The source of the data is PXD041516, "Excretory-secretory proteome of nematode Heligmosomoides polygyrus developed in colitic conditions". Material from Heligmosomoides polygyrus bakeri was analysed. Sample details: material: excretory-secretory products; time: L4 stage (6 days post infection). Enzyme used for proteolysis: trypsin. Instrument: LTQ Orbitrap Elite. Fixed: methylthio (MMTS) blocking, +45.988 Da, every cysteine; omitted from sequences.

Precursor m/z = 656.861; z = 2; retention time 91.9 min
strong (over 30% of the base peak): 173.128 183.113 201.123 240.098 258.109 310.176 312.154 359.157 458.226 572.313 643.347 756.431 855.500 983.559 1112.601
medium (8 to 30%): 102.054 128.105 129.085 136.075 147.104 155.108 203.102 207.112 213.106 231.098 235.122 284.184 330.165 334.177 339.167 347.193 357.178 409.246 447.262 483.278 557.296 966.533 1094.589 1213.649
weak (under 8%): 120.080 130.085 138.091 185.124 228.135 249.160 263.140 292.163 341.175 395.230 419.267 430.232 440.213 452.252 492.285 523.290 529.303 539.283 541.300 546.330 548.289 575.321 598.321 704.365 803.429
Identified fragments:
y2 +YK 310.176
y3 +V 409.246
y4 +Y 572.313
y5 +A 643.347
y6 +L 756.431
y7 +V 855.500
y8 +Q 983.559
y8++ 492.285
y9 +E 1112.601
y10 +T 1213.649
b2 +VT 201.123
b3 +E 330.165
b4 +Q 458.226
b5 +V 557.296
y1-NH3 130.085
y8-NH3 966.533
y9-H2O 1094.589
y9-NH3++ 548.289
y10-H2O++ 598.321
b2-H2O 183.113
b3-H2O 312.154
b4-H2O 440.213
b5-H2O 539.283
a2 173.128
a4 430.232
a5 529.303
internal TE-CO 203.102
internal QV 228.135
internal TE 231.098
internal EQ-H2O 240.098
internal EQ 258.109
internal YV 263.140
internal AYV 334.177
internal EQV-H2O 339.167
internal EQV 357.178
internal TEQ 359.157
internal VLAY 447.262
Imm-E 102.054
Imm-Y 136.075
First choice: VTEQVLAYVYK (0.99)
PTMs: none
Molecular formula: C62H97N13O18
Theoretical neutral mass: 1311.7075 Da
Matched intensity: 82%
Backbone bonds with an ion: 9 of 10
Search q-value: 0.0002
Precursor neutral mass: 1311.707 Da
Stretches of unproven order: Y10-K11